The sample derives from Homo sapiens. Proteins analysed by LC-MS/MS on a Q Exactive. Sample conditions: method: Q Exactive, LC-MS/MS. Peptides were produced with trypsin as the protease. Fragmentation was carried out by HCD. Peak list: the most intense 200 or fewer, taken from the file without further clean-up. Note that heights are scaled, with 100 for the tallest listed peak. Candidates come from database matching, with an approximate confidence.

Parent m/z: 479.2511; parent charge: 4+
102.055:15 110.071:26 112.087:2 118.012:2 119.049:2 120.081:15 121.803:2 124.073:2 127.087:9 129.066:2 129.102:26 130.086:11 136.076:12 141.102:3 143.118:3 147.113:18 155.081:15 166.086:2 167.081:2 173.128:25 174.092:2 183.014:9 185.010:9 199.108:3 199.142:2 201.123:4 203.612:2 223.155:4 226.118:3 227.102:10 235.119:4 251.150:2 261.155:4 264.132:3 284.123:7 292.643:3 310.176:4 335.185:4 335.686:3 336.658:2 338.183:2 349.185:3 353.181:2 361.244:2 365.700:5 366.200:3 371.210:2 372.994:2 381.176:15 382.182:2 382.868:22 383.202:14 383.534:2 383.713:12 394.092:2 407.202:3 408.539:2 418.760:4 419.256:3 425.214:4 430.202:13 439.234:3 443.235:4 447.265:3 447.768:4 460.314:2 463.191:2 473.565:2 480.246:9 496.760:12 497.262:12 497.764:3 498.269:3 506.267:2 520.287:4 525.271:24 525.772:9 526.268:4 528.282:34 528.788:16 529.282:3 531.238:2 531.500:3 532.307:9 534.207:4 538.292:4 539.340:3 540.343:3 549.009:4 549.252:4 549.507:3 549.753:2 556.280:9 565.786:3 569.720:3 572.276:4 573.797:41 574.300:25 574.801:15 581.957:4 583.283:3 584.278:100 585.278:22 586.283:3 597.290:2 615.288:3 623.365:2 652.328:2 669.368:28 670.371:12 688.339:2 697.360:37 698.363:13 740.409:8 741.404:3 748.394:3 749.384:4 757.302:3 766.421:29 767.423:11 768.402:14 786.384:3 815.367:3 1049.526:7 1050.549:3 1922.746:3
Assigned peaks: y1 +K 147.113, y2 +N 261.155, y5 +GLT 532.307, y6 +H 669.368, y6++ 335.185, y7 +P 766.421, y7++ 383.713, y9++ +PE 496.760, y10 +G 1049.526, y10++ 525.271, y11++ +P 573.797, y11+++ 382.868, b4 430.202, b5++ +P 264.132, b6 +G 584.278, b6++ 292.643, b7 +I 697.360, b7++ 349.185, b8 +A 768.402, y1-H2O 129.102, y1-NH3 130.086, b12-H2O++ 565.786, a6 556.280, int GP-CO 127.087, int GP 155.081, int PE-CO 199.108, int APG 226.118, int PE 227.102, int PH 235.119, int GPE 284.123, int PGPE 381.176, int PGPEPH 615.288, imm E 102.055, imm H 110.071, imm R-NH3 112.087, y6++ isotope 335.686, int PGPE isotope 382.182, y11+++ isotope 383.202, y11+++ 2nd isotope 383.534, y9++ isotope 497.262, y9++ 2nd isotope 497.764, y9++ 3rd isotope 498.269, y10++ isotope 525.772, y10++ 2nd isotope 526.268, y11++ isotope 574.300, y11++ 2nd isotope 574.801, b6 isotope 585.278, b6 2nd isotope 586.283, y6 isotope 670.371, b7 isotope 698.363, y7 isotope 767.423
Possible peptides: {"RESGPGIAPGPEPHGLTNK": 0.99}
Formula: C82H132N26O27; Precursor error: -0.1 ppm; Matched intensity: 68%; Species: Homo sapiens; Neutral mass: 1912.975 Da